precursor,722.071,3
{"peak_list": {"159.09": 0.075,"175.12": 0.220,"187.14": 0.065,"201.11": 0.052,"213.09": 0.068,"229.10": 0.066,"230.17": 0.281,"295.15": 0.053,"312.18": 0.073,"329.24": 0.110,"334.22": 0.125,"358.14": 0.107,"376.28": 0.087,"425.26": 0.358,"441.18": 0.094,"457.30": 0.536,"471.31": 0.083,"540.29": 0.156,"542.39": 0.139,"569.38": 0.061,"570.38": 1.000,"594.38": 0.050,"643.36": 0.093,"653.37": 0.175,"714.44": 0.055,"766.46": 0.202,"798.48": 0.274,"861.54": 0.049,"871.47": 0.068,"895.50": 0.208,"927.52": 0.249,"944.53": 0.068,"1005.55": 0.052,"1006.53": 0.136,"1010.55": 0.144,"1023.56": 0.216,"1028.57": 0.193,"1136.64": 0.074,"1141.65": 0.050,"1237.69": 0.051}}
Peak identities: 175.12: y1+ | 201.11: int PM-CO | 229.10: int PM | 230.17: cleaved tag | 295.15: y2-NH3+ | 312.18: y2+ | 329.24: b1+ | 358.14: int PME | 425.26: y3+ | 457.30: b2+ | 540.29: y4+ | 542.39: a3+ | 570.38: b3+ | 653.37: y5+ | 766.46: y6+ | 798.48: b5+ | 895.50: y7+ | 927.52: b6+ | 1005.55: y8-H2O+ | 1006.53: y8-NH3+ | 1010.55: b7-H2O+ | 1023.56: y8+ | 1028.57: b7+ | 1136.64: y9+ | 1141.65: b8+ | 1237.69: y10+
Candidate: [TMT6plex]-VQLPMETLQELLDLHR
Estimated probability: 0.99
Modifications: a TMT 6/10/11-plex tag on the N-terminus | Formula: C93[13C]4H163N24[15N]O28S | Theoretical neutral mass: 2163.1925 Da | Backbone bonds with an ion: 14 of 15 | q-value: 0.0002 | Neutral mass: 2163.191 Da

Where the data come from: The sample was prepared from Homo sapiens. Recorded for this sample: material: lung tissue; clinical group: never-smoker lung adenocarcinoma without EGFR or ALK alteration; extract: tryptic peptides, high-pH reversed-phase fraction, global proteome; fraction: 16. For digestion, trypsin was used. Spectra from Q Exactive, fragmentation method HCD.